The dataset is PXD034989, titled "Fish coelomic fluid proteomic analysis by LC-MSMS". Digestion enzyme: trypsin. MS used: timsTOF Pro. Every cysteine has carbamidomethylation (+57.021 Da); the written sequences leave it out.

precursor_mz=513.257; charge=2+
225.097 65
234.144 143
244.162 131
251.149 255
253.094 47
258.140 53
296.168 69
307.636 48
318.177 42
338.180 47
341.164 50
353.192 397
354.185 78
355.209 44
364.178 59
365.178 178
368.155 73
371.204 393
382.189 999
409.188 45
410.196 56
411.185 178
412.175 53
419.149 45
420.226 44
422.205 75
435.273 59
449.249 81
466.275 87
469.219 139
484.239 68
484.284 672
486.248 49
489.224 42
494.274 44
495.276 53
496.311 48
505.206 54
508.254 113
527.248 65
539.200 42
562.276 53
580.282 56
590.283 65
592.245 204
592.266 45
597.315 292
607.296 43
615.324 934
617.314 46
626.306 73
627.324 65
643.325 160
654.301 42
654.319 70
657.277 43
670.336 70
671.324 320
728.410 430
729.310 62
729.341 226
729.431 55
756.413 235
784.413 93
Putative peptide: (pyro)-QGEIMLHSK
Certainty: 99%
Runners-up: -
Modified residues: cyclisation to pyroglutamate on the N-terminus
Elemental formula: C44H72N12O14S
Theoretical neutral mass: 1024.5012 Da
Bonds covered: 5 of 8
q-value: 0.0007
Source protein: Hephaestin (cp, A0A8C9YR00)
Measured neutral mass: 1024.499 Da
Order not shown by the fragments: Q1-E3, S8-K9
Annotated peaks:
234.14: y_2
338.18: int LHS
353.19: y_3-H2O
371.20: y_3
382.19: int MLH
411.19: b_4
420.23: y_7-H2O^2
466.28: y_4-H2O
469.22: int MLHS
484.28: y_4
495.28: int IMLH
597.32: y_5-H2O
615.32: y_5
728.41: y_6